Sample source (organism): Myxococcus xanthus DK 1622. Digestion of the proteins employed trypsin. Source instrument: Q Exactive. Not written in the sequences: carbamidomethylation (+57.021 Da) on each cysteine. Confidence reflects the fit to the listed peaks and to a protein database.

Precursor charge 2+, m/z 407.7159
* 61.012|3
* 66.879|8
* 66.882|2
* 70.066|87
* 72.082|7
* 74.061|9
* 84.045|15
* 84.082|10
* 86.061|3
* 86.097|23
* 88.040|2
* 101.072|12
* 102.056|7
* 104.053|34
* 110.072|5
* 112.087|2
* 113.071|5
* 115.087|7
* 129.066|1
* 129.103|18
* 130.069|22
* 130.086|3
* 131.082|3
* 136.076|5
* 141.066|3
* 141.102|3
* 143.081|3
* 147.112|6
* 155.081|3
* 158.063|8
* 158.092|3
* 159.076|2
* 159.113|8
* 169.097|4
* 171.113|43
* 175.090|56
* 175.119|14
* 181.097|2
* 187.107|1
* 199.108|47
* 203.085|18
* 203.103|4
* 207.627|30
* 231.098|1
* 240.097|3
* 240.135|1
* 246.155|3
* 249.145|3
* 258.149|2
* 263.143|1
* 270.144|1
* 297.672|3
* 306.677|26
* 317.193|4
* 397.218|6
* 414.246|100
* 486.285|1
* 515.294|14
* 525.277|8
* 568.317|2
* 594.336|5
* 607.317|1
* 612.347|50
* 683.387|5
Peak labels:
  175.12 y1
  246.16 y2
  317.19 y3
  414.25 y4
  207.63 y4 2+
  515.29 y5
  258.15 y5 2+
  612.35 y6
  306.68 y6 2+
  683.39 y7
  203.09 b2
  158.09 y1-NH3
  397.22 y4-NH3
  249.15 y5-H2O 2+
  594.34 y6-H2O
  297.67 y6-H2O 2+
  175.09 a2
  115.09 int AA-CO
  141.10 int AP-CO
  143.08 int AA
  169.10 int AP
  171.11 int PT-CO
  181.10 int PT-H2O
  199.11 int PT
  240.14 int PAA
  270.14 int APT
  70.07 imm. P
  74.06 imm. T
  104.05 imm. M
  112.09 imm. R-NH3
Peptide call: MAPTPAAR
Conf.: almost certain
Other candidates: -
PTMs: none
Elemental formula: C34H59N11O10S
Precursor mass error: +0.7 ppm
Explained intensity: 74%
Cleavages seen: 7 of 7
Protein match: Uncharacterized protein (MXAN_6116, Q1CZC2)
Observed mass: 813.417 Da
Order not shown by the fragments: none